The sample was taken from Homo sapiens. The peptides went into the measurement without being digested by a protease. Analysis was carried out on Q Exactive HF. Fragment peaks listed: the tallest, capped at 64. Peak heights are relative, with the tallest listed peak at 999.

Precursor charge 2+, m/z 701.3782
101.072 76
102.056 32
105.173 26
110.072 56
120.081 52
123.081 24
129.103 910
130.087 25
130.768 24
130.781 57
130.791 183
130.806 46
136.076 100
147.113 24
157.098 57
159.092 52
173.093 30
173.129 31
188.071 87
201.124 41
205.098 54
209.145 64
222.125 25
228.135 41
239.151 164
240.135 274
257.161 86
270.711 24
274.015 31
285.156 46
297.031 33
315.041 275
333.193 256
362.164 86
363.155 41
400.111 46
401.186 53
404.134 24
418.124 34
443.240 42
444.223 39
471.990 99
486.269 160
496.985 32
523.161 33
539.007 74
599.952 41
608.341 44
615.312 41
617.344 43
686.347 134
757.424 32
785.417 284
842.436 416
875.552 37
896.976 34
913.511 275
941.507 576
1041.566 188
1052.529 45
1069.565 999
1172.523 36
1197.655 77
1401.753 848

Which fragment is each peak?
205.098: y1
333.193: y2
617.344: y5
486.269: b4
615.312: b5
686.347: b6
785.417: b7
842.436: b8
941.507: b9
1069.565: b10
1197.655: b11
443.240: y3-H2O
444.223: y3-NH3
1052.529: b10-NH3
757.424: a7
913.511: a9
1041.566: a10
1401.753: prec
228.135: int(AVG)
285.156: int(GVQ)
101.072: imm. Q
102.056: imm. E
159.092: imm. W

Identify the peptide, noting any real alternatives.
RTLDEAVGVQKW
Estimated probability: 0.99